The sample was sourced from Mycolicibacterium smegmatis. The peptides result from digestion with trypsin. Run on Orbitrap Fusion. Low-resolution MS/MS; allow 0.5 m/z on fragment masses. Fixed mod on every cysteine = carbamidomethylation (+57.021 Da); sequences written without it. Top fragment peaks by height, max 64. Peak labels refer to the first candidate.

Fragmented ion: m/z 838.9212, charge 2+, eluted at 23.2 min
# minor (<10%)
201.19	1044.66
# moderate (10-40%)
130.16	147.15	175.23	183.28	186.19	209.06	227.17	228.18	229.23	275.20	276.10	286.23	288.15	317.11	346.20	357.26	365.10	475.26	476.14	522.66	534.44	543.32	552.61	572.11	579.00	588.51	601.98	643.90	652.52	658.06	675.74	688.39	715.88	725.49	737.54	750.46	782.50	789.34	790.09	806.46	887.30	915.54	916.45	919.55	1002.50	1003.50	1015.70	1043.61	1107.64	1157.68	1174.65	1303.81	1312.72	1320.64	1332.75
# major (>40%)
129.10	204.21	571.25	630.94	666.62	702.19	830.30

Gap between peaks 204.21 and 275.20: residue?
The peaks are 70.99 apart, matching alanine (A) with residue mass 71.04.

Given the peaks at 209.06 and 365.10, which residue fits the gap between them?
The gap amounts to 156.04; the matching residue is arginine (R) at residue mass 156.10.

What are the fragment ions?
147.15 [y1 +K] | 204.21 [y2 +G] | 275.20 [y3 +A] | 346.20 [y4 +A] | 475.26 [y5 +E] | 1312.72 [y14] | 209.06 [b2 +HA] | 365.10 [b3 +R] | 1002.50 [b10] | 601.98 [b12^2+ +TV] | 666.62 [b13^2+ +E] | 702.19 [b14^2+ +A] | 737.54 [b15^2+ +A] | 129.10 [y1-18] | 186.19 [y2-18] | 1174.65 [a12] | 830.30 [parent-18^2+] | 1003.50 [b10 M+1]

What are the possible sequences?
HARPPGVGDDTVEAAGK (high)

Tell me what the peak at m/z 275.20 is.
Assignment for m/z 275.20: y3, i.e. the last 3 residues (AGK), charge 1+.

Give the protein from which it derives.
Uncharacterized protein (MSMEG_2376, A0QUY0), residues 20 to 36; it is shared, with other genes numbering 1.

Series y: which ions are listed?
y1, y2, y3, y4, y5 and y14.